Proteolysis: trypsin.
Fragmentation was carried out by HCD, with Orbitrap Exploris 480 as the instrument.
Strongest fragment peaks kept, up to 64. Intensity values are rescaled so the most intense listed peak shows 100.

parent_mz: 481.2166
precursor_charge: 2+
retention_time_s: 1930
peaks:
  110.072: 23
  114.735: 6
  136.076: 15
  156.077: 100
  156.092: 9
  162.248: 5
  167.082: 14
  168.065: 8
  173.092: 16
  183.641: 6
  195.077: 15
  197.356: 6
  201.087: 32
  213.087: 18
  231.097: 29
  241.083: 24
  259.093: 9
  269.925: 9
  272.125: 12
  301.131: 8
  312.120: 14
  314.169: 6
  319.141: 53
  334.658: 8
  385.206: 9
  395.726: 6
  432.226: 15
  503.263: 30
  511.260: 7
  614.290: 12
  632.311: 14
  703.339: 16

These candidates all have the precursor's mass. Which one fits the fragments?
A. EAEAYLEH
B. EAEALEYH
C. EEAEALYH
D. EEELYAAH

C, peptide EEAEALYH. How many b and y ions match? 3 for A, 4 for B, 7 for C and 3 for D.

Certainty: 99%
Fragment matches: y1 = 156.08 | y2 = 319.14 | int. EA = 201.09 | y4 = 503.26 | a2 = 231.10 | b2-H2O = 241.08 | H immonium = 110.07 | y6 = 703.34 | int. EA-CO = 173.09 | y3 = 432.23 | Y immonium = 136.08 | y5 = 632.31 | b3-H2O = 312.12 | int. AEA = 272.13 | y5-H2O = 614.29 | b2 = 259.09 | int. AEAL = 385.21 | y2-H2O = 301.13 | int. EAL = 314.17